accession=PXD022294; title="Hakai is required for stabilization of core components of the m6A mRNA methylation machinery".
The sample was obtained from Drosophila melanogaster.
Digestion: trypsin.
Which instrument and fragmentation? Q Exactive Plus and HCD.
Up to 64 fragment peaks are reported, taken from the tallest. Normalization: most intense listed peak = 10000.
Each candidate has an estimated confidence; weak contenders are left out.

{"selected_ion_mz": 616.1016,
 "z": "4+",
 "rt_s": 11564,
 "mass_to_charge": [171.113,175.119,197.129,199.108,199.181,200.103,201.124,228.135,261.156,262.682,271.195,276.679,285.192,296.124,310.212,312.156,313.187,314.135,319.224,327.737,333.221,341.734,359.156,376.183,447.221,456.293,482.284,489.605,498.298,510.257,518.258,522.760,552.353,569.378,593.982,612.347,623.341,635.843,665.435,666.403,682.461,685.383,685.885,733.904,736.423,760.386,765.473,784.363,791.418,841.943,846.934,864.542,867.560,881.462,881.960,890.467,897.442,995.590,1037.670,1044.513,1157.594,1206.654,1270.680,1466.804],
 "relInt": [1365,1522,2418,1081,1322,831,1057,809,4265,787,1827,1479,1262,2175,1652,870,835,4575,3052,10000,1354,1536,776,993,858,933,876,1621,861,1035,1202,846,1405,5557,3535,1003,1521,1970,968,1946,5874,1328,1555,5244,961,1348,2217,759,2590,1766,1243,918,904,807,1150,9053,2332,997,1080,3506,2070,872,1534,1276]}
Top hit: KKAQLIPTDPVLIFHELAADNK 99%
Modifications: none; Calculated monoisotopic mass: 2460.3740 Da; Mass error: +1.3 ppm; Share of listed intensity explained: 74%; Cleavages seen: 16 of 21; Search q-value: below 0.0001; Precursor neutral mass: 2460.377 Da; Residues whose order the peaks leave open: K1-Q4, E16-L17, N21-K22
Marked peaks: 261.156 y(2)+; 376.183 y(3)+; 447.221 y(4)+; 518.258 y(5)+; 760.386 y(7)+; 897.442 y(8)+; 1044.513 y(9)+; 522.760 y(9)++; 1157.594 y(10)+; 1270.680 y(11)+; 635.843 y(11)++; 685.383 y(12)++; 1466.804 y(13)+; 733.904 y(13)++; 489.605 y(13)+++; 791.418 y(14)++; 841.943 y(15)++; 890.467 y(16)++; 593.982 y(16)+++; 456.293 b(4)+; 569.378 b(5)+; 285.192 b(5)++; 682.461 b(6)+; 341.734 b(6)++; 995.590 b(9)+; 498.298 b(9)++; 359.156 y(3)-NH3+; 881.462 y(16)-H2O++; 881.960 y(16)-NH3++; 552.353 b(5)-NH3+; 276.679 b(5)-NH3++; 665.435 b(6)-NH3+; 333.221 b(6)-NH3++; 171.113 internal PT-CO; 197.129 internal PV; 199.108 internal PT; 200.103 internal AQ; 296.124 internal PTD-H2O; 310.212 internal PVL; 312.156 internal DPV; 313.187 internal AQL; 314.135 internal PTD; 510.257 internal PTDPV; 623.341 internal PTDPVL; 685.885 y(12)++ isotope